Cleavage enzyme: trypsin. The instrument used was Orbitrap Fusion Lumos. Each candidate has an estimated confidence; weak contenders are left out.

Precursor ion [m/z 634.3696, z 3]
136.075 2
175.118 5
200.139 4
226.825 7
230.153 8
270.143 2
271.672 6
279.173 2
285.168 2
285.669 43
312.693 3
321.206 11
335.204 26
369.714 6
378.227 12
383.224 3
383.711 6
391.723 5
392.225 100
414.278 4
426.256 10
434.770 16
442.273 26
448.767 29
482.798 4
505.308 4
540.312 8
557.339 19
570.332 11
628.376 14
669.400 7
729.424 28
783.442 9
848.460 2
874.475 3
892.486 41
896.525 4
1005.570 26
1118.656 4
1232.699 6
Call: (tmtpro)-HQVNILYTAPTAIR, 99%
Modifications: a TMTpro tag on the N-terminus; Elemental formula: C80[13C]7H142N22[15N]2O23; Bonds covered: 10 of 13; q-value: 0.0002; Neutral mass: 1900.087 Da; Order taken from the database: P10-I13
Fragment matches:
- 136.075: imm(Y)
- 175.118: y1
- 270.143: int TAP
- 279.173: y5²⁺
- 285.669: b2²⁺
- 335.204: b3²⁺
- 383.711: b4-NH3²⁺
- 392.225: b4²⁺
- 414.278: a1
- 442.273: b1
- 448.767: b5²⁺
- 505.308: b6²⁺
- 540.312: y5-NH3
- 557.339: y5
- 570.332: b2
- 628.376: y6
- 669.400: b3
- 729.424: y7
- 783.442: b4
- 874.475: y8-H2O
- 892.486: y8
- 896.525: b5
- 1005.570: y9
- 1118.656: y10
- 1232.699: y11